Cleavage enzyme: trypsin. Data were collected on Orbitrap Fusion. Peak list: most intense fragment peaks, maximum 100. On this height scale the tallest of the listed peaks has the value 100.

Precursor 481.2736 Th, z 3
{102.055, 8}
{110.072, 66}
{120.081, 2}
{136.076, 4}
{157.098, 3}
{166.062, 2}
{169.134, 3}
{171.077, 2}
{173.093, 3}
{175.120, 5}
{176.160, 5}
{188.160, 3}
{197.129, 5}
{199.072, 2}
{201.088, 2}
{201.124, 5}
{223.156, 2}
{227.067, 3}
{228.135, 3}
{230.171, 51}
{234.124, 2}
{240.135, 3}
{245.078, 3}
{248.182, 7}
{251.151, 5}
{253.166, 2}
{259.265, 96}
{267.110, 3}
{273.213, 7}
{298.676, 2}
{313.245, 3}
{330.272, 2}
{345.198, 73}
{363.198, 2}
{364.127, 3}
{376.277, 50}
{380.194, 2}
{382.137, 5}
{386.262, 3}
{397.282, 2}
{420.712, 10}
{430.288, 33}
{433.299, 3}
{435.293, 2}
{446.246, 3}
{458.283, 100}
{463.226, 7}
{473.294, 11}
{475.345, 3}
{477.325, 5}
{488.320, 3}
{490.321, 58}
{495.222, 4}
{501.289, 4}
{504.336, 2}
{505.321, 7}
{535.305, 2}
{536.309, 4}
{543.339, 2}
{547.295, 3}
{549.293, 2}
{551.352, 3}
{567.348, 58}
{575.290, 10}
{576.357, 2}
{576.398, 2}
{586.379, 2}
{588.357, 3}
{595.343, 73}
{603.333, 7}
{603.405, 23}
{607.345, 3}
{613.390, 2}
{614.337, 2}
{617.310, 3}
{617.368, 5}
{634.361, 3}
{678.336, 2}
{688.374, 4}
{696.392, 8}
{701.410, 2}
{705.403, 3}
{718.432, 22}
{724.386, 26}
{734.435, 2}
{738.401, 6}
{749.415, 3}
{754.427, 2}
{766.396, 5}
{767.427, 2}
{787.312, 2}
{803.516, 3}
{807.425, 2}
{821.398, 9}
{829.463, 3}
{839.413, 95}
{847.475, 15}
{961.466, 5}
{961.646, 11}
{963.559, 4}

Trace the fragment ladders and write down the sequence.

The precursor's neutral mass is 1440.799 Da, given m/z 481.2736 and charge 3+.

Reading the y ions from the C-terminus, with water plus a proton (19.018) as the start:
y1 376.277: +357.259 = K(+229.16)
y2 490.321: +114.044 = N
y3 603.405: +113.084 = L/I
y4 718.432: +115.027 = D
y5 847.475: +129.043 = E
Between the last y ion and the whole peptide (MH+): 594.33 = an unresolved gap

b ladder, read from the N-terminal end, beginning with a proton (1.007):
b1 345.198: +344.191 = D with the terminal +229.16
b2 458.283: +113.085 = L/I
b3 595.343: +137.060 = H
b4 724.386: +129.043 = E
b5 839.413: +115.027 = D
From: last b ion; to: whole peptide (MH+ - H2O); difference: 584.38 = an unresolved gap

The assignment is [+229.1629]-DIHEDINK[+229.1629], and calculation gives its mass as 1440.798 Da. These steps cannot tell L from I.

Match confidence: 99%
Peak annotations:
m/z 376.277: y1
m/z 490.321: y2
m/z 603.405: y3
m/z 718.432: y4
m/z 847.475: y5
m/z 345.198: b1
m/z 458.283: b2
m/z 595.343: b3
m/z 724.386: b4
m/z 839.413: b5
m/z 473.294: y2-NH3
m/z 586.379: y3-NH3
m/z 701.410: y4-NH3
m/z 829.463: y5-H2O
m/z 821.398: b5-H2O
m/z 430.288: a2
m/z 567.348: a3
m/z 696.392: a4
m/z 223.156: internal IH-CO
m/z 227.067: internal ED-H2O
m/z 228.135: internal IN
m/z 245.078: internal ED
m/z 251.151: internal IH
m/z 267.110: internal HE
m/z 364.127: internal HED-H2O
m/z 380.194: internal IHE
m/z 382.137: internal HED
m/z 495.222: internal IHED
m/z 102.055: E immonium
m/z 110.072: H immonium
m/z 230.171: tag ion